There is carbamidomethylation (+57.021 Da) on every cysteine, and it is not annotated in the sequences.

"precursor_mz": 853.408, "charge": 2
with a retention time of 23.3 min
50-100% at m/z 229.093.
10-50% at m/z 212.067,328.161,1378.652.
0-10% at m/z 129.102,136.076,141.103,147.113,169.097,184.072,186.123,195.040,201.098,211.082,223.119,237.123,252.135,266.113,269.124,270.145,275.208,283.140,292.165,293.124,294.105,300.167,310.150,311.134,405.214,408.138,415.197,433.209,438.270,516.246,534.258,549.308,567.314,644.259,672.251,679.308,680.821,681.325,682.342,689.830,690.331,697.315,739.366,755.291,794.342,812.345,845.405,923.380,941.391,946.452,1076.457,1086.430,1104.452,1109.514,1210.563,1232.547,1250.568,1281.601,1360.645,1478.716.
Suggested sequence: NNVPATYTYDEYKK
Chance of being right: 0.99
Other possibilities: none found
Explained intensity: 84% | Neutral mass: 1704.801 Da | Order not shown by the fragments: none
Matched peaks:
- y1, 147.113
- y2, 275.208
- y3, 438.270
- y4, 567.314
- y5, 682.342
- y6, 845.405
- y7, 946.452
- y8, 1109.514
- y9, 1210.563
- y10, 1281.601
- y11, 1378.652
- y11(2+), 689.830
- y12(2+), 739.366
- b2, 229.093
- b3, 328.161
- y1-H2O, 129.102
- y4-H2O, 549.308
- y11-H2O, 1360.645
- y11-H2O(2+), 680.821
- b2-H2O, 211.082
- b2-NH3, 212.067
- b3-H2O, 310.150
- b3-NH3, 311.134
- a2, 201.098
- a3, 300.167
- int PA-CO, 141.103
- int PA, 169.097
- int PAT-H2O, 252.135
- int PAT, 270.145
- int YK, 292.165
- int YDE, 408.138
- int PATY, 433.209
- int PATYT, 534.258
- int PATYTY, 697.315
- imm. Y, 136.076
- y11-H2O(2+) isotope, 681.325
- y11(2+) isotope, 690.331

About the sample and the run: The sample: run type: standard. Ion dissociation was performed by HCD. No biological sample was used; the peptides were synthesised.